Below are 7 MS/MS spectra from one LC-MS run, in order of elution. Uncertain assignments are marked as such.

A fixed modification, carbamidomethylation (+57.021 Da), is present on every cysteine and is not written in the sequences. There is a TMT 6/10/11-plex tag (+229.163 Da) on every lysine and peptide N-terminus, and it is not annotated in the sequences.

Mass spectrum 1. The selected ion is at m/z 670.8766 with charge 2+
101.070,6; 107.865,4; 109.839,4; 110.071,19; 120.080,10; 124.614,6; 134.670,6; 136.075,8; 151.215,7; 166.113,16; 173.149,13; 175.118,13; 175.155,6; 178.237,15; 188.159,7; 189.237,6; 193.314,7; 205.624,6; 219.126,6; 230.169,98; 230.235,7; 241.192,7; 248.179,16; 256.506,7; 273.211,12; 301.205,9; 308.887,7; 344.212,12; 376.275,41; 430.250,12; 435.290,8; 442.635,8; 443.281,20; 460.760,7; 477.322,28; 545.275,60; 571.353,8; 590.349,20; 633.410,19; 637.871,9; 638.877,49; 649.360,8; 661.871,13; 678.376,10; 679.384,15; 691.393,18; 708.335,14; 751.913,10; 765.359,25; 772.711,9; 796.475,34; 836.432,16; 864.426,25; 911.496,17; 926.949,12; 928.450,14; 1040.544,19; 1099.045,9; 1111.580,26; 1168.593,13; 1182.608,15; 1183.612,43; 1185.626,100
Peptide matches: {"AEDYGVTK": 0.99}
Calculated mass: 1339.7389 Da
Protein's organism: Felis catus
Order not fixed by the main ion series: none
Explained peaks:
136.08 → imm Y
230.17 → cleaved tag
273.21 → a1
301.21 → b1
376.28 → y1
430.25 → b2
477.32 → y2
545.28 → b3
633.41 → y4
661.87 → prec-H2O^2+
708.34 → b4
765.36 → b5
796.48 → y5
836.43 → a6
864.43 → b6
911.50 → y6
1040.54 → y7

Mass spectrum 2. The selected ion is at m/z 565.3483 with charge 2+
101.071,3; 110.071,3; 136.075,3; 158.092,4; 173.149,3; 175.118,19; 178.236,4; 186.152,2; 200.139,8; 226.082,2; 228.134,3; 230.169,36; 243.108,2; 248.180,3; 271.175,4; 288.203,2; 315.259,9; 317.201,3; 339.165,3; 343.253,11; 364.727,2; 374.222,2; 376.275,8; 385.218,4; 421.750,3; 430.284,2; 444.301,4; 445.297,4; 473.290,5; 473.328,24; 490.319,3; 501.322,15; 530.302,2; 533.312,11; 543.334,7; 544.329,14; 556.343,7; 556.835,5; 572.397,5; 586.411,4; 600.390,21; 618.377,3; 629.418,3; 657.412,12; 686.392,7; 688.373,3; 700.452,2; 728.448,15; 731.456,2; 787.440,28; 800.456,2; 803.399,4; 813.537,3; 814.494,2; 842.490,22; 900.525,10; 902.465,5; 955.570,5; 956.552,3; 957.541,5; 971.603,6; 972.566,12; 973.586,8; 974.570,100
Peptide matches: {"LTGVQNLR": 0.99}
Calculated mass: 1128.6818 Da
Protein's organism: Felis catus
Order not fixed by the main ion series: none
Explained peaks:
101.07 → imm Q
158.09 → y1-NH3
175.12 → y1
230.17 → cleaved tag
271.18 → y2-NH3
288.20 → y2
315.26 → a1
343.25 → b1
385.22 → y3-NH3
444.30 → b2
473.33 → a3
501.32 → b3
530.30 → y4
556.34 → prec-H2O^2+
556.84 → prec-NH3^2+
572.40 → a4
600.39 → b4
686.39 → y6
700.45 → a5
728.45 → b5
787.44 → y7
814.49 → a6
842.49 → b6
955.57 → b7

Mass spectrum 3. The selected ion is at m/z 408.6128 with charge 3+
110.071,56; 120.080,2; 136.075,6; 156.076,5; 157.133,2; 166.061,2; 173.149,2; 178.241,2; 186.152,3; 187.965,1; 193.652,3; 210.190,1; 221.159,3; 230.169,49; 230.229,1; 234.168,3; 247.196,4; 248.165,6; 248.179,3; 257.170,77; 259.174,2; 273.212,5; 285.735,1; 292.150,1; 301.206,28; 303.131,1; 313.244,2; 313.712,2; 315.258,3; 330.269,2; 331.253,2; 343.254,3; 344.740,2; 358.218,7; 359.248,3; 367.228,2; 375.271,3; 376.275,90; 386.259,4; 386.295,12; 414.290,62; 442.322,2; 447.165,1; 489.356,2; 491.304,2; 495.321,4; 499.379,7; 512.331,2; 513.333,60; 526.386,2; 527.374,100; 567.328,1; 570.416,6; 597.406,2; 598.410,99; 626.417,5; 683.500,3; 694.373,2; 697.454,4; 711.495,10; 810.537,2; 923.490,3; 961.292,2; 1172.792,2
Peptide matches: {"AILAIHK": 0.99}
Calculated mass: 1222.8167 Da
Protein's organism: Felis catus
Order not fixed by the main ion series: none
Explained peaks:
110.07 → imm H
230.17 → cleaved tag
257.17 → y2^2+
273.21 → a1
301.21 → b1
313.71 → y3^2+
359.25 → y1-NH3
376.28 → y1
386.30 → a2
414.29 → b2
495.32 → y2-H2O
499.38 → a3
513.33 → y2
527.37 → b3
570.42 → a4
598.41 → b4
626.42 → y3
683.50 → a5
697.45 → y4
711.50 → b5
810.54 → y5

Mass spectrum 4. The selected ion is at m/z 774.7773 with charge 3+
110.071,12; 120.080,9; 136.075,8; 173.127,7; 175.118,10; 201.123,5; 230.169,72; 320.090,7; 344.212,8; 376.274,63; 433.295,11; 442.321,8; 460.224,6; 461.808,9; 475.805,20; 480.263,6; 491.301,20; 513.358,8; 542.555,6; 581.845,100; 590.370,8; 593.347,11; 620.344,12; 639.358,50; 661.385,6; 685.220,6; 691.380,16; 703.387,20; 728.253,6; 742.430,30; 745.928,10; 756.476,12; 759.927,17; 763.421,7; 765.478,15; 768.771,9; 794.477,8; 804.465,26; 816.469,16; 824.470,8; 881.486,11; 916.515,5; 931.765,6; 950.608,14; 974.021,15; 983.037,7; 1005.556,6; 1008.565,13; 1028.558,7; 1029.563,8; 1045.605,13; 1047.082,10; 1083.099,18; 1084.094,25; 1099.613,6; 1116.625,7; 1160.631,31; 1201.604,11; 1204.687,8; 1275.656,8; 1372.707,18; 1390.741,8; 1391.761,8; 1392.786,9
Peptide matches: {"YSLKPN(+0.98)DQILAEDK": 0.99}
Calculated mass: 2321.3087 Da
Protein's organism: Felis catus
Order not fixed by the main ion series: Y1-S2
Explained peaks:
136.08 → imm Y
173.13 → internal-SL-CO
201.12 → internal-SL
230.17 → cleaved tag
376.27 → y1
475.81 → b4^2+
480.26 → b2
491.30 → y2
581.85 → b6^2+
593.35 → b3
620.34 → y3
639.36 → b7^2+
691.38 → y4
703.39 → b8^2+
759.93 → b9^2+
768.77 → prec-H2O^3+
804.47 → y5
816.47 → b10^2+
916.52 → b12^2+
950.61 → b4
974.02 → b13^2+
1045.61 → y7
1160.63 → y8
1275.66 → y9
1372.71 → y10

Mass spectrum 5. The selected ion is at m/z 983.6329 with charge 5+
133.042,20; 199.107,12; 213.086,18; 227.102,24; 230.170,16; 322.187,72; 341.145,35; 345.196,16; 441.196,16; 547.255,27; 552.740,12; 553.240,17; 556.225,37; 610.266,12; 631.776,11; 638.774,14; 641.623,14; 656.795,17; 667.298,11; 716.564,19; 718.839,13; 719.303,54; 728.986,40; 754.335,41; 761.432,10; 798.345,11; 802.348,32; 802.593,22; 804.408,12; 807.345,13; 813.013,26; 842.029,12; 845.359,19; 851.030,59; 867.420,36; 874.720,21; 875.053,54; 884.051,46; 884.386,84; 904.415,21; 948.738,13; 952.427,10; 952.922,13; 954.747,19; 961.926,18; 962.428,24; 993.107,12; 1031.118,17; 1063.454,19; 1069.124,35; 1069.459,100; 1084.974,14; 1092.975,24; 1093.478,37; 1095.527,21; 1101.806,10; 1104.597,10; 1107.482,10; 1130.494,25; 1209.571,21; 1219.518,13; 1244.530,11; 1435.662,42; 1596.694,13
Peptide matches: {"DSDGDGRGDACKDDFDHDNVPDIDDICPENIDISETDFR as its M+1 isotope": 0.60, "DSDGDGRGDACKDDFDHDN(+0.98)VPDIDDICPENIDISETDFR": 0.20}
Explained peaks (best match):
133.04 → imm C(cam)
199.11 → internal-PE-CO
213.09 → internal-PD
227.10 → internal-PE
230.17 → cleaved tag
322.19 → y2
341.15 → internal-PEN
345.20 → b1
441.20 → internal-PDID
547.26 → b3
552.74 → b9^2+
553.24 → b9^2+ isotope
556.23 → internal-PDIDD
641.62 → b14^3+
667.30 → y5
719.30 → b5
728.99 → b16^3+
754.34 → y6
798.35 → y13^2+
813.01 → b18^3+
851.03 → b19^3+
867.42 → y7
884.05 → b20^3+
884.39 → b20^3+ isotope
904.42 → b13^2+
948.74 → y24^3+
952.92 → b14-H2O^2+
954.75 → b22^3+
961.93 → b14^2+
962.43 → b14^2+ isotope
1069.12 → b25^3+
1069.46 → b25^3+ isotope
1092.98 → b16^2+
1093.48 → b16^2+ isotope
1095.53 → y9
1209.57 → y10
1435.66 → y12

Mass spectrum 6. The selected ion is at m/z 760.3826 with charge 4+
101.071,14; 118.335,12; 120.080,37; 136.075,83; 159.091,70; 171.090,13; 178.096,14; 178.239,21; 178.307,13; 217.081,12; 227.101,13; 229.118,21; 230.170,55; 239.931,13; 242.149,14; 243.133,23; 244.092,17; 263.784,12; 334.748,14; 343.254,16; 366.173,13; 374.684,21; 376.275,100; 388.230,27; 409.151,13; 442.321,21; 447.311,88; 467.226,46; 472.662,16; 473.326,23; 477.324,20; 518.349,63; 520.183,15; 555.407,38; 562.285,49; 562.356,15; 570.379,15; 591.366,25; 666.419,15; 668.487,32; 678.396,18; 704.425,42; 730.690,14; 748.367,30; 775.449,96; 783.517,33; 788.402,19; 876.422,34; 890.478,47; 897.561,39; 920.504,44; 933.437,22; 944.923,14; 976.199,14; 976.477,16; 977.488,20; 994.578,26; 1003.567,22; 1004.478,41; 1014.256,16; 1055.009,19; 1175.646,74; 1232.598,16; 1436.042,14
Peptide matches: {"MSNWQGAIDSCLEALEIDPSNTK as its M+1 isotope": 0.99}
Calculated mass: 3036.4938 Da
Protein's organism: Felis catus
Order not fixed by the main ion series: M1-N3, I8-D9, S10-E16
Explained peaks:
101.07 → imm Q
159.09 → imm W
230.17 → cleaved tag
242.15 → internal-GAI
376.28 → y1
388.23 → y5^2+
477.32 → y2
562.29 → b3
591.37 → y3
678.40 → y4
748.37 → b4
775.45 → y5
876.42 → b5
890.48 → y6
933.44 → b6
976.48 → a7
977.49 → a7 isotope
1003.57 → y7
1004.48 → b7
1232.60 → b9

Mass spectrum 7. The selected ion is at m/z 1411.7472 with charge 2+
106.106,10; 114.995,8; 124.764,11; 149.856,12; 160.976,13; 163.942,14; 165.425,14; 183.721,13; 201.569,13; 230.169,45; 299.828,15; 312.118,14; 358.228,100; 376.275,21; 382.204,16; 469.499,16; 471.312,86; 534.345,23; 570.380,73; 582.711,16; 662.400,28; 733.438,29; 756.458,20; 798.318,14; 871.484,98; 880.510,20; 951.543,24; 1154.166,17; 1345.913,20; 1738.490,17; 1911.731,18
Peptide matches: {"QIVWN(+0.98)GPVGVFEWEAFAQGTK": 0.90}
Calculated mass: 2821.4845 Da
Protein's organism: Felis catus
Order not fixed by the main ion series: G6-E14, G19-T20
Explained peaks:
230.17 → cleaved tag
358.23 → b1
376.28 → y1
471.31 → b2
534.35 → y3
570.38 → b3
662.40 → y4
733.44 → y5
756.46 → b4
871.48 → b5
880.51 → y6
951.54 → y7

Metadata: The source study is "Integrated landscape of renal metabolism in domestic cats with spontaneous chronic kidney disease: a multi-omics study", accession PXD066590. Biological source: Felis catus. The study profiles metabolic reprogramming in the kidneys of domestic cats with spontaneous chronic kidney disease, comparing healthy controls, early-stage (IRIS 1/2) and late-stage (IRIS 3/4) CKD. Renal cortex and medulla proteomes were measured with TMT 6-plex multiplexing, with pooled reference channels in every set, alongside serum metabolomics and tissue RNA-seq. Sample conditions: material: kidney cortex. Protease: trypsin. Instrument = Orbitrap Fusion Lumos.